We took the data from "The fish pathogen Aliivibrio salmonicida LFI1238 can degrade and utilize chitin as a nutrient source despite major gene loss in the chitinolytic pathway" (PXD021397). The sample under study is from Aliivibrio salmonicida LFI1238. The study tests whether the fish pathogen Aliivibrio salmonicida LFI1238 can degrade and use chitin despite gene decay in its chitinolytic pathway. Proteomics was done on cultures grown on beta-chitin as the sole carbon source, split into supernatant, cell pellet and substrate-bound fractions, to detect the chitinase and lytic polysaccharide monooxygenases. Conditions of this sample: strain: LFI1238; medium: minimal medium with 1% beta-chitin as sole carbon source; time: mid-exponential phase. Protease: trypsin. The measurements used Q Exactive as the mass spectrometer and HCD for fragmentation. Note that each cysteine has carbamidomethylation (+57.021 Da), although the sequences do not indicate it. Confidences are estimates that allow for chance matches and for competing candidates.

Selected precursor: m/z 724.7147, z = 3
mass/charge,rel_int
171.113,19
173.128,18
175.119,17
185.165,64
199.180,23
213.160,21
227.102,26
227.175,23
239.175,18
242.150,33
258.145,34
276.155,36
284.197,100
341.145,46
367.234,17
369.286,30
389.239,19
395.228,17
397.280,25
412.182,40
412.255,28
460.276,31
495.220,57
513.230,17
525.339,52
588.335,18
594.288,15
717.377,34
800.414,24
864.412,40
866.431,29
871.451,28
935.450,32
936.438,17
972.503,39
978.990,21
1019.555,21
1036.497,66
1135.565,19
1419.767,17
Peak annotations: [(171.113, "b2+"), (199.180, "internal LL-CO"), (227.102, "internal PE"), (227.175, "internal LL"), (242.150, "internal LQ"), (258.145, "y2-H2O+"), (276.155, "y2+"), (284.197, "b3+"), (341.145, "internal PEN"), (369.286, "a4+"), (389.239, "y3+"), (397.280, "b4+"), (412.182, "internal PENA"), (412.255, "internal GLLQ"), (460.276, "y4+"), (513.230, "internal PENAT"), (525.339, "b5+"), (588.335, "y5+"), (717.377, "y6+"), (800.414, "y7-CH4SO+"), (864.412, "y7+"), (871.451, "y8-CH4SO+"), (935.450, "y8+"), (972.503, "y9-CH4SO+"), (1019.555, "b10-H2O+"), (1036.497, "y9+"), (1135.565, "y10+")]
Peptide call: LGLLQPENATVTAM[Oxidation]EQAIEK
Match confidence: 99%
Alternatives: nothing close
Mods: oxidation on M14
Monoisotopic mass: 2171.1144 Da
Precursor mass error: +3.6 ppm
Intensity explained: 73%
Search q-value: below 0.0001
Protein: Carbamoyl phosphate synthase large chain (carB, B6END0)
Location: 684-703
Protein's organism: Aliivibrio salmonicida
Measured neutral mass: 2171.122 Da
Order not fixed by the main ion series: L1-G2, P6-T10, E19-K20